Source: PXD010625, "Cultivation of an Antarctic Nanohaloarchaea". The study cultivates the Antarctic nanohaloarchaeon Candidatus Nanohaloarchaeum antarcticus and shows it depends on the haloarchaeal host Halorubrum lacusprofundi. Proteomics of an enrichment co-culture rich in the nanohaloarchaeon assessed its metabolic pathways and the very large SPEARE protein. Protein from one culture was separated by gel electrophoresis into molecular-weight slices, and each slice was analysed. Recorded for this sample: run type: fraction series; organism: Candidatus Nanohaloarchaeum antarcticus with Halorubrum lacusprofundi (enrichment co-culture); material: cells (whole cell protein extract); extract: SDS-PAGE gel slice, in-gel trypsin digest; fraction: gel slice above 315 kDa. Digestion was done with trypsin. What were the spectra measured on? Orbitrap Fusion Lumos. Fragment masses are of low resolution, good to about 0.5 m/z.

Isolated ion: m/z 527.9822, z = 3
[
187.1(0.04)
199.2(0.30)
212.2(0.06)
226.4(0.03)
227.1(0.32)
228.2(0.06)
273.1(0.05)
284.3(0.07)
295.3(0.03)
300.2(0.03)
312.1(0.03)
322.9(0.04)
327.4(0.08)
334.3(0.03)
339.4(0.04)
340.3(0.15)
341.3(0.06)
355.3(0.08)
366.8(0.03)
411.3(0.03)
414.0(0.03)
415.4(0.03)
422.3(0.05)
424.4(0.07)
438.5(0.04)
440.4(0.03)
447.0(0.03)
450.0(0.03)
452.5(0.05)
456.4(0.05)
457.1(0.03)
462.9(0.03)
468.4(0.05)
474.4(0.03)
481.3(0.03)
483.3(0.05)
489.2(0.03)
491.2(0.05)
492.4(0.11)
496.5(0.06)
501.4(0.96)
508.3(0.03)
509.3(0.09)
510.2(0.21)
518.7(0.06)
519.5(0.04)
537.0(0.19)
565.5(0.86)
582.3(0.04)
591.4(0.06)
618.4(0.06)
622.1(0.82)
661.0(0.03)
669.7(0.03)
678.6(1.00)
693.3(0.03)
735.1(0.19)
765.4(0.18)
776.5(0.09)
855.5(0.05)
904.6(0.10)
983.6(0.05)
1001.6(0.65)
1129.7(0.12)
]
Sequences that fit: {"ILLLGAPGAGKGTQSAK": 0.85, "ILILGAPGAGKGTQSAK": 0.15}
Monoisotopic mass: 1580.9250 Da
Intensity explained: 75%
Order not shown by the fragments: G10-K11, G12-K17
Ions assigned for the first candidate:
[
187.1(0.04) (unassigned)
199.2(0.30) (a2)
212.2(0.06) (unassigned)
226.4(0.03) (unassigned)
227.1(0.32) (b2)
228.2(0.06) (unassigned)
273.1(0.05) (unassigned)
284.3(0.07) (unassigned)
295.3(0.03) (unassigned)
300.2(0.03) (unassigned)
312.1(0.03) (unassigned)
322.9(0.04) (unassigned)
327.4(0.08) (unassigned)
334.3(0.03) (unassigned)
339.4(0.04) (unassigned)
340.3(0.15) (b3)
341.3(0.06) (unassigned)
355.3(0.08) (unassigned)
366.8(0.03) (unassigned)
411.3(0.03) (unassigned)
414.0(0.03) (unassigned)
415.4(0.03) (unassigned)
422.3(0.05) (unassigned)
424.4(0.07) (y9²⁺)
438.5(0.04) (unassigned)
440.4(0.03) (unassigned)
447.0(0.03) (unassigned)
450.0(0.03) (unassigned)
452.5(0.05) (unassigned)
456.4(0.05) (unassigned)
457.1(0.03) (unassigned)
462.9(0.03) (unassigned)
468.4(0.05) (unassigned)
474.4(0.03) (unassigned)
481.3(0.03) (unassigned)
483.3(0.05) (unassigned)
489.2(0.03) (unassigned)
491.2(0.05) (unassigned)
492.4(0.11) (b5-H2O or y11-H2O²⁺)
496.5(0.06) (b11²⁺)
501.4(0.96) (y11²⁺)
508.3(0.03) (unassigned)
509.3(0.09) (unassigned)
510.2(0.21) (b5)
518.7(0.06) (unassigned)
519.5(0.04) (unassigned)
537.0(0.19) (y12²⁺)
565.5(0.86) (y13²⁺)
582.3(0.04) (unassigned)
591.4(0.06) (y6)
618.4(0.06) (unassigned)
622.1(0.82) (y14²⁺)
661.0(0.03) (unassigned)
669.7(0.03) (unassigned)
678.6(1.00) (y15²⁺ or b7)
693.3(0.03) (unassigned)
735.1(0.19) (y16²⁺)
765.4(0.18) (unassigned)
776.5(0.09) (y8)
855.5(0.05) (unassigned)
904.6(0.10) (y10)
983.6(0.05) (unassigned)
1001.6(0.65) (y11)
1129.7(0.12) (y13)
]